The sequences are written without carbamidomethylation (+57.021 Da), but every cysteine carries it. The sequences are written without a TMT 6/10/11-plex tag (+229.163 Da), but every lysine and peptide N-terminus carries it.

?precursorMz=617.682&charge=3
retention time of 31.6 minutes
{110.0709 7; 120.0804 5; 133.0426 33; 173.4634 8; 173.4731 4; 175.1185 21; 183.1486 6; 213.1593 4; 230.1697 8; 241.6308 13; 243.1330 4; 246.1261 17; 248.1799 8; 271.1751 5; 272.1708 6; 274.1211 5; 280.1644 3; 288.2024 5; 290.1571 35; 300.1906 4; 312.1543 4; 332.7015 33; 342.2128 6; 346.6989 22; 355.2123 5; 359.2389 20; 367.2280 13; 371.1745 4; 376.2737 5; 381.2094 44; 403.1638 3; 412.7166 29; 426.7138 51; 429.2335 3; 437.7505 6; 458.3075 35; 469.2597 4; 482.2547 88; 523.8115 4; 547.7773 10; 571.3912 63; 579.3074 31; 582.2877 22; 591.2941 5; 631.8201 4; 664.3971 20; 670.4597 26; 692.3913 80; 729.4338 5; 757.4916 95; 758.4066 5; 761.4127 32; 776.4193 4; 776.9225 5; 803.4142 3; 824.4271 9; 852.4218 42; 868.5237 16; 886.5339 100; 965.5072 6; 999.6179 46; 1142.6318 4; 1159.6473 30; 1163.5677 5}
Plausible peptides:
1) HDPLCIESVLVAIR (confidence 0.99)
Monoisotopic mass: 1850.0287 Da
Matched intensity: 81%
Matched peaks:
y1 +R	175.1185
y2 +I	288.2024
y3 +A	359.2389
y4 +V	458.3075
y5 +L	571.3912
y6 +V	670.4597
y7 +S	757.4916
y8 +E	886.5339
y9 +I	999.6179
y10 +C	1159.6473
b1 +H	367.2280
b2 +D	482.2547
b2²⁺	241.6308
b3 +P	579.3074
b3²⁺	290.1571
b4 +L	692.3913
b4²⁺	346.6989
b5 +C	852.4218
b5²⁺	426.7138
b6 +I	965.5072
b7²⁺ +E	547.7773
b8²⁺ +S	591.2941
y2-NH3	271.1751
y3-NH3	342.2128
y8-H2O	868.5237
b8-H2O	1163.5677
b8-H2O²⁺	582.2877
b9-H2O²⁺	631.8201
a4	664.3971
a5	824.4271
internal VL	213.1593
internal IE	243.1330
internal LC-CO	246.1261
internal LC	274.1211
internal SVL	300.1906
internal PLC	371.1745
internal CIE	403.1638
internal IESV	429.2335
imm H	110.0709
imm C(cam)	133.0426
tag ion	230.1697

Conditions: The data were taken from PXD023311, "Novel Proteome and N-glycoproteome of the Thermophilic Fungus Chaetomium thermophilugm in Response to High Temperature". The specimen is from Thermochaetoides thermophila. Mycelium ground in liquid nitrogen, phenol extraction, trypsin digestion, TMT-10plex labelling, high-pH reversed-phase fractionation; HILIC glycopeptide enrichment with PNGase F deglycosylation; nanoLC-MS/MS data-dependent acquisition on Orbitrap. Sample details: strain: CGMCC 3.17990; material: mycelium; medium: CCM medium; time: 3 days growth; temperature: 30, 50 and 55 °C mixed in one TMT set; fraction: 11. Proteins were digested with trypsin. Fragmentation by HCD; spectra measured on Q Exactive Plus.